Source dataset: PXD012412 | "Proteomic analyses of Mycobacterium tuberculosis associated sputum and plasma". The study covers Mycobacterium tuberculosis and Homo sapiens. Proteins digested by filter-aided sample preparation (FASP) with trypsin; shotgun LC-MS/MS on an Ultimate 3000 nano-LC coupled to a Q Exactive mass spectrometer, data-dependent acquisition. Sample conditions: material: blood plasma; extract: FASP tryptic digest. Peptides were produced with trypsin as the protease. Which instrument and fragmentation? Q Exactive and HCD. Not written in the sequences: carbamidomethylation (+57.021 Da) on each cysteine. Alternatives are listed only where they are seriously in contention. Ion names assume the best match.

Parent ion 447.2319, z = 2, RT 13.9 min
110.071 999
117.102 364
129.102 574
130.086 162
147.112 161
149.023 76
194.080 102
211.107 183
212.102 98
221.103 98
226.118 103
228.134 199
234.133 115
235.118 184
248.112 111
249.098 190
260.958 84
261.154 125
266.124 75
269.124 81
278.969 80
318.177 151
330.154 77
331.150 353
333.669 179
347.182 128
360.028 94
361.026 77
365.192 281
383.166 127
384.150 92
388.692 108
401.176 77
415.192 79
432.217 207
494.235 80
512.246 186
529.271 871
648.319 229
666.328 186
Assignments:
147.112  y_1 +K
261.154  y_2 +N
318.177  y_3 +G
432.217  y_4 +N
529.271  y_5 +P
666.328  y_6 +H
333.669  y_6++
228.134  b_2 +VQ
365.192  b_3 +H
129.102  y_1-H2O
130.086  y_1-NH3
415.192  y_4-NH3
512.246  y_5-NH3
211.107  b_2-NH3
347.182  b_3-H2O
212.102  internal PN
235.118  internal HP
266.124  internal QH
269.124  internal PNG
383.166  internal PNGN
110.071  Imm-H
What it could be:
* VQHPNGNK, probability 99%
Modifications: none
Theoretical neutral mass: 892.4515 Da
Mass error: -2.5 ppm
Backbone bonds with an ion: 6 of 7